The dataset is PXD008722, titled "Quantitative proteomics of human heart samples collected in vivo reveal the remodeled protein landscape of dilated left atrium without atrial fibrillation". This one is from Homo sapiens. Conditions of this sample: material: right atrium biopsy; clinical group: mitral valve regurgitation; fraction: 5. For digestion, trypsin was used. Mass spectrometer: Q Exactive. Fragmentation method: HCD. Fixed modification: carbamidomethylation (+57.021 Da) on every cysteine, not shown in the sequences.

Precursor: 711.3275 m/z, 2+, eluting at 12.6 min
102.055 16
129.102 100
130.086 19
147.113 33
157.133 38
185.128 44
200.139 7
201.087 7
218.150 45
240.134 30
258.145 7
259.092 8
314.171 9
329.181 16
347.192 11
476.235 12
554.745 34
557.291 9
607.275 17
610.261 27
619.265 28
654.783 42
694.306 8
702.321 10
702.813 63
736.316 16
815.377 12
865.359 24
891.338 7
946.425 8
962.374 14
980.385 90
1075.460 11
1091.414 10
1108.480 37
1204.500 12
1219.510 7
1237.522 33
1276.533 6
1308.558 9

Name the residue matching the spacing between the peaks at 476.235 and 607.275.
The match is methionine (M): gap 131.040, residue mass 131.040.

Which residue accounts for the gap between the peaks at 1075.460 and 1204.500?
Between the peaks lies a gap of 129.040, matching glutamine (Q) with deamidation, for which the residue mass is 129.043.

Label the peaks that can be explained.
147.113 -> y1 +K, 218.150 -> y2 +A, 347.192 -> y3 +Q(+0.98), 476.235 -> y4 +E, 607.275 -> y5 +M, 736.316 -> y6 +E, 865.359 -> y7 +E, 980.385 -> y8 +D, 1108.480 -> y9 +K, 554.745 -> y9^2, 1237.522 -> y10 +E, 619.265 -> y10^2, 1308.558 -> y11 +A, 654.783 -> y11^2, 185.128 -> b2 +LA, 314.171 -> b3 +E, 557.291 -> b5 +KD, 815.377 -> b7 +EE, 946.425 -> b8 +M, 1075.460 -> b9 +E, 1204.500 -> b10 +Q(+0.98), 129.102 -> y1-H2O, 130.086 -> y1-NH3, 200.139 -> y2-H2O, 329.181 -> y3-H2O, 962.374 -> y8-H2O, 1219.510 -> y10-H2O, 610.261 -> y10-H2O^2, 157.133 -> a2, 702.321 -> precursor-H2O^2, 702.813 -> precursor-NH3^2, 201.087 -> internal-AE, 240.134 -> internal-EK-H2O, 258.145 -> internal-EK, 259.092 -> internal-EE, 102.055 -> Imm-E

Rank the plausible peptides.
1) LAEKDEEMEQ(+0.98)AK 99%

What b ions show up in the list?
b2, b3, b5, b7, b8, b9 and b10.

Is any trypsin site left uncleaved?
Count: 1. Location: after K4.

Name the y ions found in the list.
y1, y2, y3, y4, y5, y6, y7, y8, y9, y10 and y11.